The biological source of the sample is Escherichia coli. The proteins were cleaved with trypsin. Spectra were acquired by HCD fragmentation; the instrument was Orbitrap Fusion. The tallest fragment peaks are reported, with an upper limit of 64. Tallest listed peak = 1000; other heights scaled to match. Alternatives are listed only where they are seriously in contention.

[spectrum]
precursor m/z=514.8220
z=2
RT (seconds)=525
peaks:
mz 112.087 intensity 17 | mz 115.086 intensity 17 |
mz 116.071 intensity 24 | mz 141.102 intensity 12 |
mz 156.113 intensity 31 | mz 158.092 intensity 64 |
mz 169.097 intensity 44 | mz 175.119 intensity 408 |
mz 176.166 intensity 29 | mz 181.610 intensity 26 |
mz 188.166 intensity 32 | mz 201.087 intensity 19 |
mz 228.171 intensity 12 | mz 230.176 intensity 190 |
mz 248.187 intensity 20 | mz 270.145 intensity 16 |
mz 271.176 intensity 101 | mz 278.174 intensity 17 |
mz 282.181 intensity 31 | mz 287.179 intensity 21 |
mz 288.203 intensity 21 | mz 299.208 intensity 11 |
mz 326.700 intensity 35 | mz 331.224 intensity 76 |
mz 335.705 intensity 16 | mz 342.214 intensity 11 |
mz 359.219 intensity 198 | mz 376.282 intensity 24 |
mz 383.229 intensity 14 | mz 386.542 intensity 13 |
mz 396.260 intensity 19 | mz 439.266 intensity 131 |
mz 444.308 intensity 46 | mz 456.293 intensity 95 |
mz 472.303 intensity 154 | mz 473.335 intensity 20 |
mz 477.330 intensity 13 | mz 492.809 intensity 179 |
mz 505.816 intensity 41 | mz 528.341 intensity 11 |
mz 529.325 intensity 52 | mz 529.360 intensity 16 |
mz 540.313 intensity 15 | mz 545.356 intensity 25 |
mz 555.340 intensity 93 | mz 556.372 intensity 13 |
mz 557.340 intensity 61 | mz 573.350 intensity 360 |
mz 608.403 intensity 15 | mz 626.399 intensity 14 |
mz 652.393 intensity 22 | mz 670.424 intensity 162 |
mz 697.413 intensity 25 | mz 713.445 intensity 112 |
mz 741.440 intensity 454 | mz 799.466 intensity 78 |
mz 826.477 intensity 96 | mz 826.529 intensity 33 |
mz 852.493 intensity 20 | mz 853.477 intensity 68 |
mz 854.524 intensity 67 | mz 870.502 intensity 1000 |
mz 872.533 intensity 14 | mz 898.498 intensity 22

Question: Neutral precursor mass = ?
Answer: The expression (m/z − 1.00728) × 2 evaluates to 1027.629 Da.

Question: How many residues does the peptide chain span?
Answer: Its length is 7 residues.

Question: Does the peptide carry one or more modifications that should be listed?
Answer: Yes. What should be reported: a TMT 6/10/11-plex tag on the N-terminus.

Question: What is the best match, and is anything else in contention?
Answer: [+229.1629]-EITPAIR 0.95

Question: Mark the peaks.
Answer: [(112.087, "imm. R-NH3"), (141.102, "int PA-CO"), (158.092, "y1-NH3"), (169.097, "int PA"), (175.119, "y1"), (270.145, "int TPA"), (271.176, "y2-NH3"), (282.181, "int PAI"), (288.203, "y2"), (331.224, "a1"), (342.214, "y3-NH3"), (359.219, "b1"), (383.229, "int ITPA"), (439.266, "y4-NH3"), (444.308, "a2"), (456.293, "y4"), (472.303, "b2"), (505.816, "precursor-H2O^2"), (540.313, "y5-NH3"), (545.356, "a3"), (555.340, "b3-H2O"), (557.340, "y5"), (573.350, "b3"), (652.393, "b4-H2O"), (670.424, "y6"), (713.445, "a5"), (741.440, "b5"), (826.529, "a6"), (854.524, "b6")]

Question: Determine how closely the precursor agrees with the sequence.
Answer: The calculated m/z comes out at 514.8187, for an error of +6.4 ppm.